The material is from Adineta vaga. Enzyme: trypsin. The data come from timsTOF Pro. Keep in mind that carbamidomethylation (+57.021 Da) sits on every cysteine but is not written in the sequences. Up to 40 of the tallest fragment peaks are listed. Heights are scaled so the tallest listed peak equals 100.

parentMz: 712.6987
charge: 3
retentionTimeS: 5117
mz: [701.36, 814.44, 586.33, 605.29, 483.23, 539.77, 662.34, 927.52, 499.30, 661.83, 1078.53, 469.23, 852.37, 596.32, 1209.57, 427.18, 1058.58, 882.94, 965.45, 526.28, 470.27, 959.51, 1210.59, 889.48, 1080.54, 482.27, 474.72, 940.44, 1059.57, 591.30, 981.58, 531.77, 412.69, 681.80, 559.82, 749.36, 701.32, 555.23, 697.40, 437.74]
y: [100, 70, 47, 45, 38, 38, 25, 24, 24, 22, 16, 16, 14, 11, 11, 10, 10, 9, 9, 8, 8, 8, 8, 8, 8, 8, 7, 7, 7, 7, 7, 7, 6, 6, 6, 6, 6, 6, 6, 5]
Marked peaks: y4 = 499.30, y5 = 586.33, y6 = 701.36, y7 = 814.44, y8 = 927.52, y9 = 1058.58, b7 = 852.37, b8 = 965.45, b8^2+ = 483.23, b9 = 1078.53, b9^2+ = 539.77, b10 = 1209.57, b10^2+ = 605.29, b11^2+ = 661.83, y4-NH3 = 482.27, b8-NH3^2+ = 474.72, b11^2+ 13C = 662.34
Likeliest peptide: PDITHQCLLMLLDSPLNR (very likely)
Molecular formula: C92H154N26O28S2; Theoretical neutral mass: 2135.0867 Da; Mass error: -5.8 ppm; Bond coverage: 8 of 17